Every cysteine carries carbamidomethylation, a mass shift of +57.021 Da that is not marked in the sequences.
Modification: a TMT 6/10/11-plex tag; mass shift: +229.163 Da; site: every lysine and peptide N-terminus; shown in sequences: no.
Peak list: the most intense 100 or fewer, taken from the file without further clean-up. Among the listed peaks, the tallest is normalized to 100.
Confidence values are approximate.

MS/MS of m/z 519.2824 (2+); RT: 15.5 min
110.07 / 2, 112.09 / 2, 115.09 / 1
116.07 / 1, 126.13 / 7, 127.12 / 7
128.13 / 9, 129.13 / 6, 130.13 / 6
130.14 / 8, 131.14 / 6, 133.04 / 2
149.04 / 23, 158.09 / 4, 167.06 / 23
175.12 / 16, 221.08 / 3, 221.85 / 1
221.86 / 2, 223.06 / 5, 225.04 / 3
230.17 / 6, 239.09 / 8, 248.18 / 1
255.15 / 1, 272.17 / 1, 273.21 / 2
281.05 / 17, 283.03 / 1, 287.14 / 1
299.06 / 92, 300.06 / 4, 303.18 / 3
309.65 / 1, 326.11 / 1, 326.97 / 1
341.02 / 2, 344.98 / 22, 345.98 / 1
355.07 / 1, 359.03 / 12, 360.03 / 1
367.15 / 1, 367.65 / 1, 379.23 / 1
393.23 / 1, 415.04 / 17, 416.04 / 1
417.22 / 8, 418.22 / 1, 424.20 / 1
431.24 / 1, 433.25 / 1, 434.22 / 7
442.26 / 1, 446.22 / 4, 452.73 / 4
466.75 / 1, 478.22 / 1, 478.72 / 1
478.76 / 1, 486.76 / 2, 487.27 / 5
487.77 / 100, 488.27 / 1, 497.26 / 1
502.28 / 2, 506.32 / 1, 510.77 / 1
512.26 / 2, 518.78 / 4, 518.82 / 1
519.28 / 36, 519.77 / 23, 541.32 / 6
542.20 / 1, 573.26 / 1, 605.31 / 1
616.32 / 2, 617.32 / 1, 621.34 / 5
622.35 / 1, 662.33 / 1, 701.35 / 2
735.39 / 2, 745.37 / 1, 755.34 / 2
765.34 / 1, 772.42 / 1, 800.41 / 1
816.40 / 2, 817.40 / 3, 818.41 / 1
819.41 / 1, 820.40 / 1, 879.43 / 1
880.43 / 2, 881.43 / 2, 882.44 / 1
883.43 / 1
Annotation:
- y(1)+, 175.12
- y(4)+, 417.22
- b(1)+, 393.23
- b(2)+, 506.32
- b(3)+, 621.34
- y(1)-NH3+, 158.09
- precursor-NH3++, 510.77
- precursor++, 519.28
- imm(R-NH3), 112.09
- tag ion, 230.17
- reporter ion, 126.13
- reporter ion, 127.12
- reporter ion, 128.13
- reporter ion, 129.13
- reporter ion, 130.13
- reporter ion, 130.14
- reporter ion, 131.14
- y(4)+ isotope, 418.22
- b(3)+ isotope, 622.35
Shortlist:
* YLN[+0.9840]GQGR (0.40)

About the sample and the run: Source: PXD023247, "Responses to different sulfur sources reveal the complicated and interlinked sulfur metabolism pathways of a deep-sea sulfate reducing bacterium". This one is from Oceanidesulfovibrio marinus. Recorded for this sample: run type: fraction series; strain: CS1; material: cells. Digestion protease: trypsin. Data were collected with HCD fragmentation on Q Exactive Plus.